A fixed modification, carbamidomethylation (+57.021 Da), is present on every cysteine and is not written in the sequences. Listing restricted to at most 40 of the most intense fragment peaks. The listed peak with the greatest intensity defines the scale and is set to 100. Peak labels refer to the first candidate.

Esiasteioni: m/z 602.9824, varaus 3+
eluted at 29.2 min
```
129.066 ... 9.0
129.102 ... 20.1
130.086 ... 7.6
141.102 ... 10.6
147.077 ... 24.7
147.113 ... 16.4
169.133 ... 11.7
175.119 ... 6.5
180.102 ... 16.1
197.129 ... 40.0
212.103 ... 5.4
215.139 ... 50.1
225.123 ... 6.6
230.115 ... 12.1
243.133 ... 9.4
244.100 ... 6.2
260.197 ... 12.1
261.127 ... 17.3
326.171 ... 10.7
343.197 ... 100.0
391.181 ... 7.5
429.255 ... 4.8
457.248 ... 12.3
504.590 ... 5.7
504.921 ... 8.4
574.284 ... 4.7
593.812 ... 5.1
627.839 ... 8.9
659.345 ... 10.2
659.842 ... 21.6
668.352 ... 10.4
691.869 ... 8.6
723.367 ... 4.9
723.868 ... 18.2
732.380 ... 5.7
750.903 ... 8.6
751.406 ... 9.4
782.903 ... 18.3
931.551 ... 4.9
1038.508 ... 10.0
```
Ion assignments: y1-H2O 129.102; y1-NH3 130.086; y1 147.113; a2 215.139; b2-H2O 225.123; b2 243.133; y2 260.197; b3-H2O 326.171; int. ITQ 343.197; y11-H2O++ 659.345; y11-NH3++ 659.842; y11++ 668.352; y12-H2O++ 723.367; y12-NH3++ 723.868; y12++ 732.380; y13-CH4SO++ 750.903; y13-CH4SO++ iso1 751.406; y13++ 782.903; y8 931.551
Ranked matches:
  EITQQM[Oxidation]ETTKQNVLK | 90%
Mods: oxidation on M6
Elemental formula: C75H131N21O28S
Monoisotopic mass: 1805.9193 Da
Precursor error: +3.3 ppm
Bond coverage: 6 of 14
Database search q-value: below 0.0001
Protein: ATP synthase subunit b, chloroplastic (atpF, D1J795)
Location: 85-99
Protein's organism: Ectocarpus siliculosus
Measured neutral mass: 1805.925 Da
Residues whose order the peaks leave open: E1-I2, Q5-E7, T8-V13

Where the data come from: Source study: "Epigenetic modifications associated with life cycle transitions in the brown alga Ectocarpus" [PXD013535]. The sample material stems from Ectocarpus siliculosus. Sample conditions: strain: Ec32; material: histones from isolated nuclei; extract: acid-extracted histones, SDS-PAGE gel band, protease digest. Peptides were generated by digestion with trypsin. How were the spectra acquired? On Q Exactive HF-X, using HCD.